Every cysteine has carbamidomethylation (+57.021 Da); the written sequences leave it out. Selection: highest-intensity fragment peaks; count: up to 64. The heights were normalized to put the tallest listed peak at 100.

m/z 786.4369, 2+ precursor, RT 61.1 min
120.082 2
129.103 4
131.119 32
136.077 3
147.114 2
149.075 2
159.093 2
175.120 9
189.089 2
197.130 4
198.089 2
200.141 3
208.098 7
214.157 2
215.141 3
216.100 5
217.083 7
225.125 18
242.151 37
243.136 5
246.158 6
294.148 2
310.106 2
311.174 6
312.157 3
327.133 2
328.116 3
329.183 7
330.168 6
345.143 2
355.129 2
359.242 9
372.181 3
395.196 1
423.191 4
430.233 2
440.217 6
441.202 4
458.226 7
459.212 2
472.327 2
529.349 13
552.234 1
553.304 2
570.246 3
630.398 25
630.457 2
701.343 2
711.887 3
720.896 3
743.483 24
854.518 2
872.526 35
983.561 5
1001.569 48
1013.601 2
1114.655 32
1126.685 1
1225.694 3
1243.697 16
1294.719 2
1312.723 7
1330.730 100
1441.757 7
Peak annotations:
- 175.120: y1 +R
- 246.158: y2 +A
- 359.242: y3 +L
- 472.327: y4 +I
- 529.349: y5 +G
- 630.398: y6 +T
- 743.483: y7 +L
- 872.526: y8 +E
- 1001.569: y9 +E
- 1114.655: y10 +L
- 1243.697: y11 +E
- 1330.730: y12 +S
- 242.151: b2 +LQ
- 329.183: b3 +S
- 458.226: b4 +E
- 854.518: y8-H2O
- 983.561: y9-H2O
- 1225.694: y11-H2O
- 1312.723: y12-H2O
- 1441.757: y13-NH3
- 720.896: y13-H2O 2+
- 225.125: b2-NH3
- 311.174: b3-H2O
- 312.157: b3-NH3
- 440.217: b4-H2O
- 441.202: b4-NH3
- 553.304: b5-H2O
- 214.157: a2
- 430.233: a4
- 189.089: internal-SE-CO
- 197.130: internal-LT-H2O
- 198.089: internal-QS-H2O
- 215.141: internal-LT
- 216.100: internal-QS
- 217.083: internal-SE
- 243.136: internal-EL
- 327.133: internal-QSE-H2O
- 330.168: internal-SEL
- 345.143: internal-QSE
- 372.181: internal-ELE
- 459.212: internal-SELE
Best match: LQSELEELTGILAR, very strong
Mass error: +1.7 ppm; Cleavages seen: 12 of 13; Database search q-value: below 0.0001; Protein match: Golgin subfamily A member 2 (LOC113501252, A0A7E5WBU3); Protein positions: 629-642; Protein's organism: Trichoplusia ni

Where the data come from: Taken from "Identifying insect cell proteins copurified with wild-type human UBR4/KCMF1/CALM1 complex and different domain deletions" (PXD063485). Taxon: Trichoplusia ni. Proteolysis: trypsin. MS instrument: Orbitrap Exploris 480 | fragmentation: HCD.